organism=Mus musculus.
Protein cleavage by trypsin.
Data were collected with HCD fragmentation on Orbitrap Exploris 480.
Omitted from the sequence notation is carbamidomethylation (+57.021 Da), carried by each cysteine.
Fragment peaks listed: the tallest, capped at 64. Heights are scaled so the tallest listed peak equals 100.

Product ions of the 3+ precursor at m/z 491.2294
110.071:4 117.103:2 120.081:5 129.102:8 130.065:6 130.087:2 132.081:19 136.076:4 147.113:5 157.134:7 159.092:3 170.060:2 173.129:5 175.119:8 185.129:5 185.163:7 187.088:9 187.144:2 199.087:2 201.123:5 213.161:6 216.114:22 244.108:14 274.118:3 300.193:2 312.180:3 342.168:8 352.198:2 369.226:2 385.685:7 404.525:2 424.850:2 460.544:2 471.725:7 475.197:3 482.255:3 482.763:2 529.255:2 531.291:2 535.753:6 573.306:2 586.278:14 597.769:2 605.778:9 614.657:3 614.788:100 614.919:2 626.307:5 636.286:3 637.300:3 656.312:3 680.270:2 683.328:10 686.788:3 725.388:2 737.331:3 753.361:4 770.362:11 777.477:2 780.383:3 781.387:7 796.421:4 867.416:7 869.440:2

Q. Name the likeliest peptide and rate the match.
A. GWGTQCRPCPPR, 99%

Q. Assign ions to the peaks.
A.
  159.092 immonium W
  175.119 y1
  216.114 a2
  244.108 b2
  352.198 y3-17
  369.226 y3
  471.725 y7^2
  529.255 y4
  535.753 y8^2
  586.278 y9^2
  605.778 y10-18^2
  614.788 y10^2
  626.307 y5

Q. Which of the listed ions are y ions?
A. y1, y3, y4, y5, y7, y8, y9 and y10.